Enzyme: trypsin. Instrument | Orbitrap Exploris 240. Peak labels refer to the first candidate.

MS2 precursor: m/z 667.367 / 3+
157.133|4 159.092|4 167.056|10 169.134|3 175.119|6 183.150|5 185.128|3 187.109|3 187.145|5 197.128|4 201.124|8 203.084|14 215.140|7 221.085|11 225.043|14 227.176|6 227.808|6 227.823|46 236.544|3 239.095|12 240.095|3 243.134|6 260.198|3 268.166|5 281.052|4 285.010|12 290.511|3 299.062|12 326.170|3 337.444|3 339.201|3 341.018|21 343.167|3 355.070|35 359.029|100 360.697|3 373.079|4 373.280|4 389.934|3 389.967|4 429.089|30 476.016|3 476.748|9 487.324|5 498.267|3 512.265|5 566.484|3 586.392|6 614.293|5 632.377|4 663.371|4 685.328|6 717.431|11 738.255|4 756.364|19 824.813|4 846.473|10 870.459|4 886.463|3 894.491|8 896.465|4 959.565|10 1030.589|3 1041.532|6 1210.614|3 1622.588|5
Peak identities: 260.198 [y2], 373.280 [y3], 187.145 [y3++], 487.324 [y4], 586.392 [y5], 717.431 [y6], 846.473 [y7], 959.565 [y8], 1030.589 [y9], 614.293 [b7], 685.328 [b8], 343.167 [b8++], 756.364 [b9], 1041.532 [b12], 476.748 [b11-H2O++], 512.265 [b12-H2O++]
Best hit: AGNKGGEAALTAIEMVNLLK - 99%
Modifications: none
Elemental formula: C86H150N24O28S
Bond coverage: 11 of 19
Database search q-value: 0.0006
Measured neutral mass: 1999.079 Da